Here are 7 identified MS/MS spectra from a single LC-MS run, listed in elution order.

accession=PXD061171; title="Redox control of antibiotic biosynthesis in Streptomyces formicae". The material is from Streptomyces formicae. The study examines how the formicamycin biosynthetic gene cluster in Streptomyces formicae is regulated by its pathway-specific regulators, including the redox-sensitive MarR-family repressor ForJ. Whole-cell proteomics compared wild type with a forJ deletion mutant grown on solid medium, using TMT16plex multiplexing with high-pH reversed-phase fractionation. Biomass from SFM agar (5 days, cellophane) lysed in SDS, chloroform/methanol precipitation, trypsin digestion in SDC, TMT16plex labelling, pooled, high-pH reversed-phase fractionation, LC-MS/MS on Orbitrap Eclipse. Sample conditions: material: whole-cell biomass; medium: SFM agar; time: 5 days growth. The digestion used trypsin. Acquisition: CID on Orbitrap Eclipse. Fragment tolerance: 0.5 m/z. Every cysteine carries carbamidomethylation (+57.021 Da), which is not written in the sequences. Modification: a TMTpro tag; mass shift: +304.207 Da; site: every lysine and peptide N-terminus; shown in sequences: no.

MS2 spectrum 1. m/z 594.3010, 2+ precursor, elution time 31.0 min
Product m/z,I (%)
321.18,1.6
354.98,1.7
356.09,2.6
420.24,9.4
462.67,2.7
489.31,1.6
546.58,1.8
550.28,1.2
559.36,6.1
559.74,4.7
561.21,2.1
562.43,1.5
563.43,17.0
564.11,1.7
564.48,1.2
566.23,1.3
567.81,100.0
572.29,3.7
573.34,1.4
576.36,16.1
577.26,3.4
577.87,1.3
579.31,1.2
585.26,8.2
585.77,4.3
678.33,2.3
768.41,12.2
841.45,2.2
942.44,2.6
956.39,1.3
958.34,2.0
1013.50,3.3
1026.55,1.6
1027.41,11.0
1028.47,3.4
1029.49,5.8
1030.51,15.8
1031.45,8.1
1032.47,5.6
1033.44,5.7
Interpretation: DGSNYTAR
Confidence: 90%
Intensity explained: 15%; Measured neutral mass: 1186.587 Da
Explained peaks:
y6(2+): 356.09
b1: 420.24
parent-18(2+): 585.26
b4: 678.33
y7: 768.41
b5: 841.45
b6: 942.44
b7: 1013.50

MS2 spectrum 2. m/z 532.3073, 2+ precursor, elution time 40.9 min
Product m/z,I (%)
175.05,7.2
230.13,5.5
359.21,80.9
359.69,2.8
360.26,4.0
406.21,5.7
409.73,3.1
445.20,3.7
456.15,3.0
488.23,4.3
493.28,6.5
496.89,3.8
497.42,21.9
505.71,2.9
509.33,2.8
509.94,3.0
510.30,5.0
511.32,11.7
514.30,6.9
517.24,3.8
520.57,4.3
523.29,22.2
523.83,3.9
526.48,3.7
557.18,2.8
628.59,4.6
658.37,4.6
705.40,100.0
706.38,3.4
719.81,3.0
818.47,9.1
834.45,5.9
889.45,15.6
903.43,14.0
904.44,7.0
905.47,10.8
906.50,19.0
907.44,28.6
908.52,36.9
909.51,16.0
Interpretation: TSPDLAR
Confidence: 99%
Intensity explained: 51%; Measured neutral mass: 1062.600 Da
Explained peaks:
y1: 175.05
y3: 359.21
b1: 406.21
y4-18: 456.15
b2: 493.28
parent-18(2+): 523.29
y6: 658.37
b4: 705.40
b4 13C: 706.38
b5: 818.47
b6: 889.45

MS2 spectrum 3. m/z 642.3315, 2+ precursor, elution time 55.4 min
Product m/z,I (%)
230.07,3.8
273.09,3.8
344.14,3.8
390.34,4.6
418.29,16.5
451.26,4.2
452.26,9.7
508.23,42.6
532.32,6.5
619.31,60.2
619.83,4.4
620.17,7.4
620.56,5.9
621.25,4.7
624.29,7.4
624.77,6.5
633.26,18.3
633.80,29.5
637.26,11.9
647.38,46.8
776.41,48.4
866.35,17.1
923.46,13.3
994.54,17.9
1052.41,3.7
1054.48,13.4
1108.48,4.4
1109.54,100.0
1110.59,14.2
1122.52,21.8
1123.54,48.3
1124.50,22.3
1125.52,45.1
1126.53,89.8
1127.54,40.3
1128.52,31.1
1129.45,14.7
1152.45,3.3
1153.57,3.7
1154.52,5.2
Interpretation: LNDEFADR
Confidence: 99%
Intensity explained: 50%; Protein: Alkyl hydroperoxide reductase C (KY5_5158c, A0A291QF84); Species: Streptomyces formicae; Measured neutral mass: 1282.648 Da
Explained peaks:
y2-17: 273.09
y3-17: 344.14
a1: 390.34
b1: 418.29
y4: 508.23
b2: 532.32
a3: 619.31
parent-18(2+): 633.26
y5: 637.26
b3: 647.38
b4: 776.41
y7: 866.35
b5: 923.46
b6: 994.54
b7: 1109.54
b7 13C: 1110.59

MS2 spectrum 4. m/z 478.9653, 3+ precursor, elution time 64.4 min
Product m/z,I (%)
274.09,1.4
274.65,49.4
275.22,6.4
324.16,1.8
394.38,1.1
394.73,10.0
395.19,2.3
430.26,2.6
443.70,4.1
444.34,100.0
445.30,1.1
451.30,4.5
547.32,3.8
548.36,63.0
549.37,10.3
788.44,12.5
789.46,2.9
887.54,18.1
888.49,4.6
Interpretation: APSIDVPK
Confidence: 90%
Intensity explained: 92%; Protein: peptidylprolyl isomerase (KY5_1441c, A0A291Q428); Species: Streptomyces formicae; Measured neutral mass: 1433.874 Da
Explained peaks:
y2(2+): 274.65
b5(2+): 394.73
b6(2+): 444.34
y1: 451.30
y2: 548.36
y2 13C: 549.37
b5: 788.44
b5 13C: 789.46
b6: 887.54
b6 13C: 888.49

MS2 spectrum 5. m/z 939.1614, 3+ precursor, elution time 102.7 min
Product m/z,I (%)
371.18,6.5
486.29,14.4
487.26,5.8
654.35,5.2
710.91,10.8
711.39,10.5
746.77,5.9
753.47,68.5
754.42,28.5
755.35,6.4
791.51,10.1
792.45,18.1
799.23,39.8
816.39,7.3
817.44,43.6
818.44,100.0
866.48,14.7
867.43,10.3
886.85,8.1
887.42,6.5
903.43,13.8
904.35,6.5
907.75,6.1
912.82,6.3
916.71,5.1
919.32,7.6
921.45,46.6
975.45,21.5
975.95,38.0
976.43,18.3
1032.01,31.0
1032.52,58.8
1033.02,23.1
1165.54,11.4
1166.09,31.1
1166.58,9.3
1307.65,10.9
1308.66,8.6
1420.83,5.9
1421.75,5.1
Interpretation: SDGPYDAALLLADEDVLPAVDPVR
Confidence: 90%
Intensity explained: 48%; Protein: Tetratricopeptide repeat family (KY5_6582, A0A291QIG9); Species: Streptomyces formicae; Measured neutral mass: 2814.462 Da
Explained peaks:
y3: 371.18
y4: 486.29
y4 13C: 487.26
b11(2+): 710.91
y7: 753.47
y7 13C: 754.42
y8: 866.48
y8 13C: 867.43
y17(2+): 903.43
b6-18: 921.45
b16(2+): 975.95
b17(2+): 1032.52
b20(2+): 1166.09
b10: 1307.65
b10 13C: 1308.66
b11: 1420.83
b11 13C: 1421.75

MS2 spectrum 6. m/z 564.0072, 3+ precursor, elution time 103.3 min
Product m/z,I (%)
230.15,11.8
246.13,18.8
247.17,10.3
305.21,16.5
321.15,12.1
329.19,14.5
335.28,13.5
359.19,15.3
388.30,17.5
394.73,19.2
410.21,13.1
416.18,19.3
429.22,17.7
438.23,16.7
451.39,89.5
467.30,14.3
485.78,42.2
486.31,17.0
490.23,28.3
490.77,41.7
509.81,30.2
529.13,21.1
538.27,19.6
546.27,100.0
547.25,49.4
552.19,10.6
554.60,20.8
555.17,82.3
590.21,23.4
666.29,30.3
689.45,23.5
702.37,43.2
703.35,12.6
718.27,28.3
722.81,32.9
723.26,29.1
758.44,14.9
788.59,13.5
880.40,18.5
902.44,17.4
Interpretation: LTGLVSLDDLLAR
Confidence: 90%
Intensity explained: 29%; Protein: Magnesium and cobalt efflux protein CorC (KY5_0810, A0A291Q2T9); Species: Streptomyces formicae; Measured neutral mass: 1689.000 Da
Explained peaks:
y2: 246.13
y3: 359.19
b6-18(2+): 429.22
b6(2+): 438.23
b7-18(2+): 485.78
b8(2+): 552.19
b10(2+): 666.29
b4: 689.45
y6: 702.37
y6 13C: 703.35
b11(2+): 722.81
b12(2+): 758.44
b5: 788.59
y8: 902.44

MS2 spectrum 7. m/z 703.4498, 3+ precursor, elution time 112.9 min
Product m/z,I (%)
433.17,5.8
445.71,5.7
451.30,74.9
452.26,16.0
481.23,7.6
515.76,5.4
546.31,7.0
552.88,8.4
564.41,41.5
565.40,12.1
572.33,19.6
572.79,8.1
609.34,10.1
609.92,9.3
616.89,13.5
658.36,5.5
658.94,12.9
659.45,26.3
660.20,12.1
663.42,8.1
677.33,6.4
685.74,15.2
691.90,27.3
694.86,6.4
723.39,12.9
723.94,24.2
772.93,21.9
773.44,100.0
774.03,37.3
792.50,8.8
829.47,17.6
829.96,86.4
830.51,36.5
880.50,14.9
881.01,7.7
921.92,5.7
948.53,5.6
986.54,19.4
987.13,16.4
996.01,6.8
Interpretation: VVAFGLGGVLVEVLK
Confidence: 99%
Intensity explained: 49%; Protein: Acetyl-CoA synthetase (ADP-forming) alpha chain (KY5_6943c, A0A291QJS1); Species: Streptomyces formicae; Measured neutral mass: 2107.328 Da
Explained peaks:
y1: 451.30
y1 13C: 452.26
y2: 564.41
y2 13C: 565.40
y9(2+) or b10(2+): 609.34
b11(2+): 658.94
y3: 663.42
b12(2+): 723.39
b13(2+): 773.44
y4: 792.50
b14(2+): 829.96
b7: 948.53